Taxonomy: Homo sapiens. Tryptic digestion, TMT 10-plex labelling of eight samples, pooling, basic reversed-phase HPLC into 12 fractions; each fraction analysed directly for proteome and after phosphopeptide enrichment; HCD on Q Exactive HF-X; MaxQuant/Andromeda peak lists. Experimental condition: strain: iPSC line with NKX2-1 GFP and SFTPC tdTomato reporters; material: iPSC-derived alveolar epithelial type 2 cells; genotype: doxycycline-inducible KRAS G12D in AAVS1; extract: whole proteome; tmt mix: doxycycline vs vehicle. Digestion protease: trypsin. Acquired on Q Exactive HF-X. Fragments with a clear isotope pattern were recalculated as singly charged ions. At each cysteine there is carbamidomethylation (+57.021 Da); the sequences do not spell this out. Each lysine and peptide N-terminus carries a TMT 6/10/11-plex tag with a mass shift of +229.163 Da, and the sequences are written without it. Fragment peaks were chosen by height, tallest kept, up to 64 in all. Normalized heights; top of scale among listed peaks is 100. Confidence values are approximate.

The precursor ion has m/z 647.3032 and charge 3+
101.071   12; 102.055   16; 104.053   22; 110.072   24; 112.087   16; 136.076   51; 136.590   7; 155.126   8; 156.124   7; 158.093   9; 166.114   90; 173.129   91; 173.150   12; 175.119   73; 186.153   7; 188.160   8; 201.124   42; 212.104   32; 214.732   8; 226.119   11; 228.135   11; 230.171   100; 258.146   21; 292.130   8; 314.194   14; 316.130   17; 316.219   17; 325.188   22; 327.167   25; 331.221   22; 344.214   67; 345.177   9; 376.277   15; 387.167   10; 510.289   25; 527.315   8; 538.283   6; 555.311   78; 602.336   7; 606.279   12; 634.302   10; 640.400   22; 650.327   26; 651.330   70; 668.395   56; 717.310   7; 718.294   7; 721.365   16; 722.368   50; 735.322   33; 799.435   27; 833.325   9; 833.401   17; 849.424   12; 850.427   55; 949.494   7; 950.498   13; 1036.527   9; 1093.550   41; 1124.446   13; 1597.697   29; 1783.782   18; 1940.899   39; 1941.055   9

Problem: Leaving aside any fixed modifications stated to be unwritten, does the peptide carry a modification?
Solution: The answer is no.

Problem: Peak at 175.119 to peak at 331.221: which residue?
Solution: Taking the difference yields 156.102, in agreement with arginine (R), residue mass 156.101.

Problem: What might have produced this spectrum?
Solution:
  NPNLMYQDECDRR, 99%

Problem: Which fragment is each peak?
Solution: cleaved tag (230.171), y2++ (166.114), b3 (555.311), y1 (175.119), b1 (344.214), b4 (668.395), immonium Y (136.076), y5 (735.322), b5 (799.435), immonium M (104.053), y2 (331.221), internal PNL (325.188), a4 (640.400), a1 (316.219), immonium E (102.055), immonium R-NH3 (112.087), y2-NH3 (314.194), y8-NH3 (1124.446), y4 (606.279), immonium Q (101.071), y1-NH3 (158.093), y6-NH3 (833.325), a3 (527.315), y5-NH3 (718.294), y5-H2O (717.310), b3-NH3 (538.283)